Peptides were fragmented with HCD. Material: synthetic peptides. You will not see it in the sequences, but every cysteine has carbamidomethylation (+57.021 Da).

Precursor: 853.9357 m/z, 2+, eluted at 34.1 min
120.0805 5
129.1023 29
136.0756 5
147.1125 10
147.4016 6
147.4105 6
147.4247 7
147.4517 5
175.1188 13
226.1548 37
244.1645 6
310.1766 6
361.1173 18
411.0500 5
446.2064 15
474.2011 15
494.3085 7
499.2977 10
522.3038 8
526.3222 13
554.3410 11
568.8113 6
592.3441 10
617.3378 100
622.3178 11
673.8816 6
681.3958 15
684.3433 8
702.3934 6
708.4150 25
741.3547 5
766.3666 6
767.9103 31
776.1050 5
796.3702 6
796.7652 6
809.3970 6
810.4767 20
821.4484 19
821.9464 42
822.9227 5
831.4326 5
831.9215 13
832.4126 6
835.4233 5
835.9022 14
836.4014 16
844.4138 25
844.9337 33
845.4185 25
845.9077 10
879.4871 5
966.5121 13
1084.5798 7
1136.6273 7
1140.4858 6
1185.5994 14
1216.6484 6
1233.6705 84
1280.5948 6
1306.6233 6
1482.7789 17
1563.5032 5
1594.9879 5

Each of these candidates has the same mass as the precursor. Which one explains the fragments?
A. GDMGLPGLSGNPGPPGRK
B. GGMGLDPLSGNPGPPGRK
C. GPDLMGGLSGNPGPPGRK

The peptide is GDMGLPGLSGNPGPPGRK (A). Matched fragment ions of the b and y series: 15 for A, 6 for B and 8 for C.

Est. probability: 99%
Fragment annotation: 129.10 is y(1)-18 | 147.11 is y(1) | 361.12 is b(4) | 446.21 is a(5) | 474.20 is b(5) | 554.34 is y(5) | 568.81 is y(12)(2+) | 617.34 is y(13)(2+) | 673.88 is y(14)(2+) | 702.39 is y(15)(2+) | 708.42 is y(7) | 741.35 is b(8) | 767.91 is y(16)(2+) | 844.93 is precursor-18(2+) | 845.42 is precursor-17(2+) | 879.49 is y(9) | 966.51 is y(10) | 1136.63 is y(12) | 1216.65 is y(13)-17 | 1233.67 is y(13)